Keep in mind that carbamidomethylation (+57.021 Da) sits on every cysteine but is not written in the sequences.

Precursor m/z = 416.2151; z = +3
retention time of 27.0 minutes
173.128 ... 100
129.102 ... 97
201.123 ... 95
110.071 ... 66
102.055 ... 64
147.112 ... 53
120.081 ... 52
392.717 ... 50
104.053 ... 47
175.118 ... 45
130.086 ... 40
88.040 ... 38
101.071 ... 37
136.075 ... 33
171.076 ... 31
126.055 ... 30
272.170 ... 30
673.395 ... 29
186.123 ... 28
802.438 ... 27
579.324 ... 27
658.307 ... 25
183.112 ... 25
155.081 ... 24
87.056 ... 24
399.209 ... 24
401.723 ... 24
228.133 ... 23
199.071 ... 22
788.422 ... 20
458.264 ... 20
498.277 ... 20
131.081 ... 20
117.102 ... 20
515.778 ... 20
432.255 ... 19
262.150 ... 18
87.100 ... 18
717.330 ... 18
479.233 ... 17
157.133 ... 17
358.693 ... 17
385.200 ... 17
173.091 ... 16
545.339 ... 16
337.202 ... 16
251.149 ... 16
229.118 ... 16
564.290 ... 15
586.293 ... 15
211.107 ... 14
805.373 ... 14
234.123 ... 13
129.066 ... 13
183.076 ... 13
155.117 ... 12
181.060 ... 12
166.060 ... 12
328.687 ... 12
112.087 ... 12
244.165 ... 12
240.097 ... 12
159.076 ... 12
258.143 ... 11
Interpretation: ESDIEQLREK (very strong, 99%)
Mods: none
Molecular formula: C51H87N15O21
Theoretical neutral mass: 1245.6201 Da
Bond coverage: 7 of 9
Protein match: Rho-associated protein kinase (ROCK1, A0A671XTD3)
Position in protein: 1093-1102
Organism: Sparus aurata
Precursor neutral mass: 1245.623 Da
Stretches of unproven order: E1-S2, R8-E9
What each peak is: 88.040 [immonium D], 101.071 [immonium Q], 102.055 [a1], 112.087 [immonium R-NH3], 129.102 [y1-H2O], 130.086 [y1-NH3], 147.112 [y1], 199.071 [b2-H2O], 258.143 [y2-H2O], 328.687 [y5-NH3(2+)], 337.202 [y5(2+)], 392.717 [y6-H2O(2+)], 401.723 [y6(2+)], 432.255 [y3], 458.264 [y7(2+)], 515.778 [y8(2+)], 545.339 [y4], 673.395 [y5], 802.438 [y6]

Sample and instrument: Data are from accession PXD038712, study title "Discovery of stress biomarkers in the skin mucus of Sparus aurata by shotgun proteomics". organism=Sparus aurata. The sample was digested using trypsin. Run on Q Exactive.